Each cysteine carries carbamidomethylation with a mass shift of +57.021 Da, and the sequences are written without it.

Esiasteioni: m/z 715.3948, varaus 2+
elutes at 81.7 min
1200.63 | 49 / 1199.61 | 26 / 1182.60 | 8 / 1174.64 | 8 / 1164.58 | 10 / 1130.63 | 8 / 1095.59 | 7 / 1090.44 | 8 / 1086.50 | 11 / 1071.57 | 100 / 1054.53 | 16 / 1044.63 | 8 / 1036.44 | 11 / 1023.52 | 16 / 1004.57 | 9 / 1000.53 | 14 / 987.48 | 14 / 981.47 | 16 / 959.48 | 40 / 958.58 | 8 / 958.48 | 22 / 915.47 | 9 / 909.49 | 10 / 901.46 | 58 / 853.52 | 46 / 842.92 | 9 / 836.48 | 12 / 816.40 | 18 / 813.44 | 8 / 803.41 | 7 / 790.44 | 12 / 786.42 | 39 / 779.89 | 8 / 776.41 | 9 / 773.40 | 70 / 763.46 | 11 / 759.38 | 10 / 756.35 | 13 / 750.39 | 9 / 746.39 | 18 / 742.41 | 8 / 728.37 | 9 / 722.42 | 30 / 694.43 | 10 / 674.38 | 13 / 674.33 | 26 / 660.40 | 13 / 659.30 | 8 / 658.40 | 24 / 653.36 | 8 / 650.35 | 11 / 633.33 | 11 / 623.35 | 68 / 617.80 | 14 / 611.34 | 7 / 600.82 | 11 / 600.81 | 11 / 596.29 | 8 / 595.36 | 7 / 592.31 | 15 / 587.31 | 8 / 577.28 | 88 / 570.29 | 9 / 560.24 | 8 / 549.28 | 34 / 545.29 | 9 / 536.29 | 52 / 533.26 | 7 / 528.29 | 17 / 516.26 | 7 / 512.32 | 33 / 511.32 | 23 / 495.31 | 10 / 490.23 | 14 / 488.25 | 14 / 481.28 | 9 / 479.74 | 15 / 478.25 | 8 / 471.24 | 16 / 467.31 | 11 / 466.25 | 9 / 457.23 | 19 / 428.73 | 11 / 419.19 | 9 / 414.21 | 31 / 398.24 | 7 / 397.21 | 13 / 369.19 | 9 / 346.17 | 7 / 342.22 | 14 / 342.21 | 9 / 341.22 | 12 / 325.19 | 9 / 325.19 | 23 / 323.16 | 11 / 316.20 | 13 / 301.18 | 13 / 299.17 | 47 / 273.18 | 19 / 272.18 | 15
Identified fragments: y8 (853.52); y10 (1130.63); b3 (414.21); b4 (577.28); b5 (674.33); b6 (773.40); b7 (901.46); b8 (958.48); b9 (1071.57); b10 (1199.61); y3-H2O (341.22); y3-NH3 (342.21); y5-NH3 (512.32); y8-NH3 (836.48); b9-NH3 (1054.53); b10-NH3 (1182.60); a2 (272.18); a4 (549.28); internal-PVQ (325.19); internal-VQGL (398.24); internal-LNYP (488.25); internal-PVQGLQ (623.35)
Candidate sequences: {"WLNYPVQGLQVL": "firm, 99%"}
Modifications: none | Calculated monoisotopic mass: 1428.7765 Da | Share of listed intensity explained: 40% | Bond coverage: 9 of 11 | Protein: TonB-dependent receptor (Fjoh_2248, A5FHN6) | Residues: 565-576 | Cleavage: one end was not made by the enzyme

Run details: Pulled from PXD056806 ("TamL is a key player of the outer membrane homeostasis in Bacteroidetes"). The sample comes from Flavobacterium johnsoniae. Sample conditions: medium: CYE medium. The protein sample was treated with trypsin for digestion. Data were collected on timsTOF Pro.